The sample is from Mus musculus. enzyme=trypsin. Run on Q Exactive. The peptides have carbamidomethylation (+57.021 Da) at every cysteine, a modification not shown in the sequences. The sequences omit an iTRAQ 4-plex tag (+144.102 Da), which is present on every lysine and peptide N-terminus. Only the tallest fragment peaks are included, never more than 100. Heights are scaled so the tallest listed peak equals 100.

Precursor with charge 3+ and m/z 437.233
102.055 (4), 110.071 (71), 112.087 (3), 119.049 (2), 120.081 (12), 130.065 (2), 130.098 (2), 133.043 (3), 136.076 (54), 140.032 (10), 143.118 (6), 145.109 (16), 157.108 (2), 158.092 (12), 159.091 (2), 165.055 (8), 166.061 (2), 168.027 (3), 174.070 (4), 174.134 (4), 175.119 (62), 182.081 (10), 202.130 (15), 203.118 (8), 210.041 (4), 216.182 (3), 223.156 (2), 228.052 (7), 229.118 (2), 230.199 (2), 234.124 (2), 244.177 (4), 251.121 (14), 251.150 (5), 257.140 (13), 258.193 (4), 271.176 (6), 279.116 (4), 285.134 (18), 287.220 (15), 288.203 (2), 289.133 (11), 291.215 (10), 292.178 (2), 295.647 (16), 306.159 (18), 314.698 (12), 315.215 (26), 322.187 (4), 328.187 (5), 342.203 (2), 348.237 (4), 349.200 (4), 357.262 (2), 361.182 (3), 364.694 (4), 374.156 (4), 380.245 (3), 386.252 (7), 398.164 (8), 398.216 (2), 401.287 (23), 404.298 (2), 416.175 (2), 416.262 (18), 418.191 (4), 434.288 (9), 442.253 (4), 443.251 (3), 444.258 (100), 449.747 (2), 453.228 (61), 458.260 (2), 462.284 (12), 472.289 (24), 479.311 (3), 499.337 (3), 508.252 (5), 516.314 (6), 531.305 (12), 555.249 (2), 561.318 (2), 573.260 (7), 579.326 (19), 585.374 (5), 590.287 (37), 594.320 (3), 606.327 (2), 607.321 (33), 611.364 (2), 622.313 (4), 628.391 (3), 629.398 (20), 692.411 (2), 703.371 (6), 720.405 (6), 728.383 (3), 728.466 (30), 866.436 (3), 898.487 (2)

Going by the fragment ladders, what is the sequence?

The precursor ion at m/z 437.233 carries charge 3+, so its neutral mass is 1308.677 Da.

y series, reading in from the C-terminus, initial value water plus a proton (19.018):
y1 175.119: +156.101 = R
y2 306.159: +131.040 = M
y3 453.228: +147.069 = F
y4 590.287: +137.059 = H
y5 703.371: +113.084 = L/I
y6 866.436: +163.065 = Y
Spacing between the final y ion and MH+: 443.25 = a mass that would fit L/I + W, after taking off the terminal +144.10

b ladder, read from the N-terminal end, beginning with a proton (1.007):
b1 202.130: +201.123 = G with the terminal +144.10
b2 315.215: +113.085 = L/I
b3 444.258: +129.043 = E
b4 607.321: +163.063 = Y
b5 720.405: +113.084 = L/I

This spectrum was matched to GLEYLHFMR, which has a computed mass of 1308.677 Da. The mass differences alone cannot distinguish L from I.

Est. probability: 99%
Assigned peaks:
175.119	y1
306.159	y2
453.228	y3
590.287	y4
295.647	y4²⁺
703.371	y5
866.436	y6
202.130	b1
315.215	b2
444.258	b3
607.321	b4
720.405	b5
157.108	y1-H2O
158.092	y1-NH3
289.133	y2-NH3
573.260	y4-NH3
174.134	a1
287.220	a2
416.262	a3
579.326	a4
692.411	a5
223.156	internal-LH-CO
251.121	internal-FM-CO
251.150	internal-LH
257.140	internal-HF-CO
279.116	internal-FM
285.134	internal-HF
398.216	internal-LHF
416.175	internal-HFM
102.055	imm. E
110.071	imm. H
112.087	imm. R-NH3
120.081	imm. F
136.076	imm. Y
145.109	cleaved tag